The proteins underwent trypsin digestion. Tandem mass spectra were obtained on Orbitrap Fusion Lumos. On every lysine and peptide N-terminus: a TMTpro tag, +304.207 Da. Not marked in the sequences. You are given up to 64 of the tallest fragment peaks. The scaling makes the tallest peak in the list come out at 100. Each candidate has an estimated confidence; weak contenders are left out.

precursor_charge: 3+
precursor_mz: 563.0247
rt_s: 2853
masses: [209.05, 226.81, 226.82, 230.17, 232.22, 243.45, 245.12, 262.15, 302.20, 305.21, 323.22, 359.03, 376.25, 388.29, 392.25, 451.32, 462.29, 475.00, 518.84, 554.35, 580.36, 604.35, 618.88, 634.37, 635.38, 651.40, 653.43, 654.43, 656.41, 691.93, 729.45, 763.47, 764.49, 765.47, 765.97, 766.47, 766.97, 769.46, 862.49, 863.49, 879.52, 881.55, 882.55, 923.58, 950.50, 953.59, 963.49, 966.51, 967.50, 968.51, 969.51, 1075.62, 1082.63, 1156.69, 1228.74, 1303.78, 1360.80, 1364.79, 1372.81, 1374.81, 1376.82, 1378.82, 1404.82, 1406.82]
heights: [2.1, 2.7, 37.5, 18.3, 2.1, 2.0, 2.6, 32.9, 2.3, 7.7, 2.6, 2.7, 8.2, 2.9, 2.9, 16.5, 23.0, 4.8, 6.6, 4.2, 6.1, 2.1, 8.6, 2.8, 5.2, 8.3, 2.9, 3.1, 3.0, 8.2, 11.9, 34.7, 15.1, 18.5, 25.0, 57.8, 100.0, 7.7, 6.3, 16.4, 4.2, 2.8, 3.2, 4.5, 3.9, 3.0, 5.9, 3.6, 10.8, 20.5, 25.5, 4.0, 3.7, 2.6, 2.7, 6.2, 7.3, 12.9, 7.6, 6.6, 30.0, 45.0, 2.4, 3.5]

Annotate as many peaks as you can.
451.32 = y1, 580.36 = y2, 651.40 = y3, 764.49 = y4, 879.52 = y5, 656.41 = y6(2+), 376.25 = b1, 923.58 = b3, 462.29 = b3(2+), 518.84 = b4(2+), 554.35 = b5(2+), 618.88 = b6(2+), 634.37 = y3-NH3, 862.49 = y5-NH3, 305.21 = tag ion

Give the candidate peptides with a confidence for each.
AKDLAEK, 99%

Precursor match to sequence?
The computed m/z is 563.0239; the error is therefore +1.5 ppm.

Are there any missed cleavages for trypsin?
1, namely after K2.